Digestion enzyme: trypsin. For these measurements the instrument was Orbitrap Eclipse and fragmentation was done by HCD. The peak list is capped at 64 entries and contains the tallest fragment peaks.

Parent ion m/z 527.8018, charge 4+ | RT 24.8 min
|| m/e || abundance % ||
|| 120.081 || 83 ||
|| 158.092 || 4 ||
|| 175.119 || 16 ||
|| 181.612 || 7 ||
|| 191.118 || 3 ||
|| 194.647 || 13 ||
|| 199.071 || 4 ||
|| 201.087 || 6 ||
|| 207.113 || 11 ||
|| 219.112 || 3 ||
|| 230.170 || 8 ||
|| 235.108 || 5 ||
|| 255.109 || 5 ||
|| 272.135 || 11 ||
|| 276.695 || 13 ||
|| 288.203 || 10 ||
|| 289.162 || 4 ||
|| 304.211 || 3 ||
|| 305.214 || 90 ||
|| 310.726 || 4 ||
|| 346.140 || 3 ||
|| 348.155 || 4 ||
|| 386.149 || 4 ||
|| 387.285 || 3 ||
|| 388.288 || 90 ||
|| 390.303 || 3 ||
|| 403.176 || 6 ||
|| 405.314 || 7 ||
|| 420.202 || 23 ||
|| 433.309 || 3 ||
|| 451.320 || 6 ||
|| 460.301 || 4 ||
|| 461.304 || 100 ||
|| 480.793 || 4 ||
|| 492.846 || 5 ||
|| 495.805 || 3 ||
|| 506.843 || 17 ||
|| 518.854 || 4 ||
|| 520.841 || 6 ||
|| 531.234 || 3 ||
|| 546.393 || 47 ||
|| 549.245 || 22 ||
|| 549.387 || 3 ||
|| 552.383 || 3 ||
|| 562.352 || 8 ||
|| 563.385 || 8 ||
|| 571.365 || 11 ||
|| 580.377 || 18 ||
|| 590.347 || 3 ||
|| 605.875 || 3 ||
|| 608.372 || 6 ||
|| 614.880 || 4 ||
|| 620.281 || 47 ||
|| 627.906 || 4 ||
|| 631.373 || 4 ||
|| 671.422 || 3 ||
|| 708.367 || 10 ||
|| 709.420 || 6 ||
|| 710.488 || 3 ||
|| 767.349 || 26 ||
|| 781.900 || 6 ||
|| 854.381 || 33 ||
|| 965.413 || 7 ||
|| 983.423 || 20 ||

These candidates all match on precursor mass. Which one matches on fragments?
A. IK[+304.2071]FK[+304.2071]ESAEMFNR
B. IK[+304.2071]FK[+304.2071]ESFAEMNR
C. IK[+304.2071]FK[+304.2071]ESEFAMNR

Choice B, IK[+304.2071]FK[+304.2071]ESFAEMNR. Matching b and y ions: 11 for A, 14 for B and 12 for C.

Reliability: 0.99
Fragment matches:
ion	m/z
Imm-F	120.081
y1-NH3	158.092
y1	175.119
FA-CO internal	191.118
AE internal	201.087
SF-CO internal	207.113
FA internal	219.112
SF internal	235.108
y2-NH3	272.135
y2	289.162
cleaved tag	305.214
FAE internal	348.155
y3-NH3	403.176
y3	420.202
y4-H2O	531.234
b2	546.393
y4	549.245
K[+304.2071]F-CO internal	552.383
K[+304.2071]E internal	562.352
b4^2	563.385
K[+304.2071]F internal	580.377
y5	620.281
b5^2	627.906
b6^2	671.422
y9^2	708.367
FK[+304.2071]E internal	709.420
y6	767.349
y10^2	781.900
y7	854.381
y8-H2O	965.413
y8	983.423